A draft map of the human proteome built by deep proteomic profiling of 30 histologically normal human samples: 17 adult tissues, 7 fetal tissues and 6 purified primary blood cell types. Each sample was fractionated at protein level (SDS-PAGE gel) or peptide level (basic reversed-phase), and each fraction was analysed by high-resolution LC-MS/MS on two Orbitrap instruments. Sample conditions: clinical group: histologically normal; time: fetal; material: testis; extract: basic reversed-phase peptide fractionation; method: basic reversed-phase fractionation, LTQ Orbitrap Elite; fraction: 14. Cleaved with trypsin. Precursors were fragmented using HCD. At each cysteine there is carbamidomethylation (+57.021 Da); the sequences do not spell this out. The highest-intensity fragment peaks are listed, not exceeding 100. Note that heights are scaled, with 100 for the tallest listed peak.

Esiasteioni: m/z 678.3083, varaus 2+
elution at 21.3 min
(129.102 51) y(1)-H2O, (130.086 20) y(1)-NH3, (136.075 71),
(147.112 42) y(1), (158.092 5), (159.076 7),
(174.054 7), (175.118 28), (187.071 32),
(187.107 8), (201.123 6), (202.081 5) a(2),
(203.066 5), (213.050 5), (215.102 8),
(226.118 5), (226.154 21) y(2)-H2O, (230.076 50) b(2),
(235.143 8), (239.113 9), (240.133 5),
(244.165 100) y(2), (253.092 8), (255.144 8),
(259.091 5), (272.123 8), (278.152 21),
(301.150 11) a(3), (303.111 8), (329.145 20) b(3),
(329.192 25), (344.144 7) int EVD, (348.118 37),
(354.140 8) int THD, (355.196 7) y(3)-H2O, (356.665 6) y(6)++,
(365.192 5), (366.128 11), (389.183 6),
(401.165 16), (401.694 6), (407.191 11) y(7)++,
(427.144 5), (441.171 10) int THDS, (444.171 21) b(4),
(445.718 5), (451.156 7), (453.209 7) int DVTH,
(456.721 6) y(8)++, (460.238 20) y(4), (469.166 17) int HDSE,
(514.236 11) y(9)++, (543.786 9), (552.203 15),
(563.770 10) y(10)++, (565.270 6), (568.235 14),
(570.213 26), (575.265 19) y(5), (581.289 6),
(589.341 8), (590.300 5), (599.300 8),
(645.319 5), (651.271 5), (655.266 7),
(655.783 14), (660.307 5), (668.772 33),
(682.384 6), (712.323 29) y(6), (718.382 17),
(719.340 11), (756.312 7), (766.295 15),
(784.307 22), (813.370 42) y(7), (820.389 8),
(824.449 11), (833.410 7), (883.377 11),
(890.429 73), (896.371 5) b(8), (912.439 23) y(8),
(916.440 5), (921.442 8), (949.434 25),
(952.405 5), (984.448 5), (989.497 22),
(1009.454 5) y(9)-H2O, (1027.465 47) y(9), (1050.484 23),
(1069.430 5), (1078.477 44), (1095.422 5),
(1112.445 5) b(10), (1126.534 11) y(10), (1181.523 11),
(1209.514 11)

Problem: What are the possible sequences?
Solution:
* (+43.01)-GEVDVTHDSEPK: 99%